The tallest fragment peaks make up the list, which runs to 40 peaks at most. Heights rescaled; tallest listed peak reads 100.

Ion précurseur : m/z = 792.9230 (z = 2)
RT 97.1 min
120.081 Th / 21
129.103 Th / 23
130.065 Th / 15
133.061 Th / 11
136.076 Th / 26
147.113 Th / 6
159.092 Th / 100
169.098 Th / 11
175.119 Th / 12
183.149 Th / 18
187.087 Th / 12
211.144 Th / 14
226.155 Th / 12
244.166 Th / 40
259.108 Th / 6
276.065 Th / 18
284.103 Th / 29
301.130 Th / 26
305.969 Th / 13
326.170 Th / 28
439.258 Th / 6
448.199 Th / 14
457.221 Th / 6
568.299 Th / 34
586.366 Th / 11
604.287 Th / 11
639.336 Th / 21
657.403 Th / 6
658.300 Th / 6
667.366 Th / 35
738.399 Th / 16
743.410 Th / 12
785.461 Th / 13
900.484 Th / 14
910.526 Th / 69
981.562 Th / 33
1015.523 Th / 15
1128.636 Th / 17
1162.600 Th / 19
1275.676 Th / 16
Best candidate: GVWNFAPLDLEVPK, high
Modified residues: none | Theoretical neutral mass: 1583.8348 Da | Error: -2.1 ppm | Share of listed intensity explained: 65% | Bonds covered: 5 of 13 | Source protein: Redox-sensing transcriptional repressor Rex (rex, Q18CR5) | Location: 173-186 | Observed mass: 1583.831 Da | Order not shown by the fragments: G1-N4, P7-V12
Fragment matches: immonium F = 120.081; a2 = 129.103; y1 = 147.113; immonium W = 159.092; internal-AP = 169.098; internal-PL-CO = 183.149; internal-PL = 211.144; y2-H2O = 226.155; y2 = 244.166; internal-WN = 301.130; internal-PLD = 326.170; internal-PLDL = 439.258; internal-WNF = 448.199; b4 = 457.221; internal-PLDLE = 568.299; b5 = 604.287; b6-NH3 = 658.300; internal-PLDLEV = 667.366; y8 = 910.526; y9 = 981.562; y10 = 1128.636

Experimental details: This sample is of Clostridioides difficile 630 origin. Conditions of this sample: strain: 630; material: spores; extract: total spore proteins, urea 8 M. Peptides were produced with trypsin as the protease. Precursors were fragmented using HCD; instrument: Q Exactive HF.